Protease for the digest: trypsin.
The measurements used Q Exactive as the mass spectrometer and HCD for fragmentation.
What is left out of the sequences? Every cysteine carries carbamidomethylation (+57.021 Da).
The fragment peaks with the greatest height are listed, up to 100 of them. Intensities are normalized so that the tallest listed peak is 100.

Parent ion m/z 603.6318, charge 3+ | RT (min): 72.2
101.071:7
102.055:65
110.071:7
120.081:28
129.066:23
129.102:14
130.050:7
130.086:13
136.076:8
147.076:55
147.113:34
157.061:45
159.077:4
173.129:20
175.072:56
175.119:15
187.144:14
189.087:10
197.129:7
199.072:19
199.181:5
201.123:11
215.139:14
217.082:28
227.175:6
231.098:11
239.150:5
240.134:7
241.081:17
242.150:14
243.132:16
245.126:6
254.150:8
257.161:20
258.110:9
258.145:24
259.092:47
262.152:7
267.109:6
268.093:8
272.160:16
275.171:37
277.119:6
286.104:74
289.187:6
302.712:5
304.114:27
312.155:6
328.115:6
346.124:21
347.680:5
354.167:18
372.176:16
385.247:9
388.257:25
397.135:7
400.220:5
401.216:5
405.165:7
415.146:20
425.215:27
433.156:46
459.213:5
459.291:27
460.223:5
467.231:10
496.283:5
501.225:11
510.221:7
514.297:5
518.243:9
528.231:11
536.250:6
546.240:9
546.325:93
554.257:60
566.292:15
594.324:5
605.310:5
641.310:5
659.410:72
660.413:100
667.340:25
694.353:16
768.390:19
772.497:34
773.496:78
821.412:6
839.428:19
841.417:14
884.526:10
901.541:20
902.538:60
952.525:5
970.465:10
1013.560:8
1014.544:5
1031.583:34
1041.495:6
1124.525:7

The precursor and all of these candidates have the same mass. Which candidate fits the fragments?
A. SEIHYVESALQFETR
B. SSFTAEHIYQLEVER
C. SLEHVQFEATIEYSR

C fits best.

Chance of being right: 0.99
Annotated peaks:
101.071 imm Q
102.055 imm E
110.071 imm H
120.081 imm F
136.076 imm Y
173.129 a2
175.119 y1
201.123 b2
245.126 y2-NH3
262.152 y2
312.155 b3-H2O
347.680 b6(2+)
425.215 y3
467.231 b4
536.250 y4-H2O
554.257 y4
566.292 b5
667.340 y5
694.353 b6
768.390 y6
821.412 y7-H2O
839.428 y7
841.417 b7
970.465 b8
1041.495 b9
Likely also present: SSEELLSALQK/2 at m/z 602.82, with y1 147.113, b2 175.072, y2 275.171, b3 304.114, y3 388.257, b4 433.156, y4 459.291, b5 546.240, y5 546.325, y6 659.410, y7 772.497, y8 901.541